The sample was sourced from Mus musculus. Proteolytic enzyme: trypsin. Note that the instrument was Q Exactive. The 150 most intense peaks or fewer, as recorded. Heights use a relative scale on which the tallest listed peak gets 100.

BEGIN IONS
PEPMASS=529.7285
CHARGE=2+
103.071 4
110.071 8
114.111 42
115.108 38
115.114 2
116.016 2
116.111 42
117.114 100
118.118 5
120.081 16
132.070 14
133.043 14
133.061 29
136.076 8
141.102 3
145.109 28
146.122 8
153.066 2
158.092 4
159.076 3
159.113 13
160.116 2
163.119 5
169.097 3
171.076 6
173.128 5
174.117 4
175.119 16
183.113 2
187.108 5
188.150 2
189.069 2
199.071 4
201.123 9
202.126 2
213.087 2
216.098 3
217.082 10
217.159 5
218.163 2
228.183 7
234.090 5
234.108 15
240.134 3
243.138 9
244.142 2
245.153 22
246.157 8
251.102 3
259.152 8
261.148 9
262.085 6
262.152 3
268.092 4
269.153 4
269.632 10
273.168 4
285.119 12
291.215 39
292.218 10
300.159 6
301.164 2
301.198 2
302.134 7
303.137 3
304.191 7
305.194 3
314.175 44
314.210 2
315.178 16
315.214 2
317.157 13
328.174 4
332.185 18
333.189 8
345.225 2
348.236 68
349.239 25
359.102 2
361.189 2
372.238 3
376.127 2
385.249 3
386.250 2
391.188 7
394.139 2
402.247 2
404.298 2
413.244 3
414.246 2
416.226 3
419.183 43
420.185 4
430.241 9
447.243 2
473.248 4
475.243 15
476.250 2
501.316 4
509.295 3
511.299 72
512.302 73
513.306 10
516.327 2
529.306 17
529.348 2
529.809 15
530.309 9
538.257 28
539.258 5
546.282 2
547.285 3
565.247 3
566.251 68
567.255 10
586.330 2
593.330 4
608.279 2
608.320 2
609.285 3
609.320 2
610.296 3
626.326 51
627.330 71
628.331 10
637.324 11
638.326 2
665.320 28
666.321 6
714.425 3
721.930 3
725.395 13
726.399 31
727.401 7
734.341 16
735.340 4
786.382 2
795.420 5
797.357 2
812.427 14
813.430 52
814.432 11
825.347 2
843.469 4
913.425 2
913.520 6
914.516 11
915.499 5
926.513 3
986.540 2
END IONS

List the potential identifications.
(itraq4)-NC(cam)FVC(cam)TN, 98%

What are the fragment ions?
y1 +N at 133.061, y2 +T at 234.108, y3 +C(cam) at 394.139, b1 +(itraq4)-N at 259.152, b2 +C(cam) at 419.183, b3 +F at 566.251, b4 +V at 665.320, b5 +C(cam) at 825.347, y2-H2O at 216.098, y2-NH3 at 217.082, y3-H2O at 376.127, a2 at 391.188, a3 at 538.257, a4 at 637.324, a5 at 797.357, F immonium at 120.081, C(cam) immonium at 133.043, cleaved tag at 145.109, reporter at 114.111, reporter at 115.108, reporter at 115.114, reporter at 116.111, reporter at 117.114, reporter+i at 118.118, b2+i at 420.185, a3+i at 539.258, b3+i at 567.255, a4+i at 638.326, b4+i at 666.321

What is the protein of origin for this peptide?
Four and a half LIM domains 4 (Fhl4, Q8CDC8), residues 124 to 130.

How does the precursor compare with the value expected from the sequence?
Taking 529.7294 as the calculated m/z, the error equals -1.7 ppm.

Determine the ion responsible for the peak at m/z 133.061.
You are looking at y1 at m/z 133.061, which corresponds to the last residue (N), charge 1+.

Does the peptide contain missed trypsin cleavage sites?
Missed cleavages: none.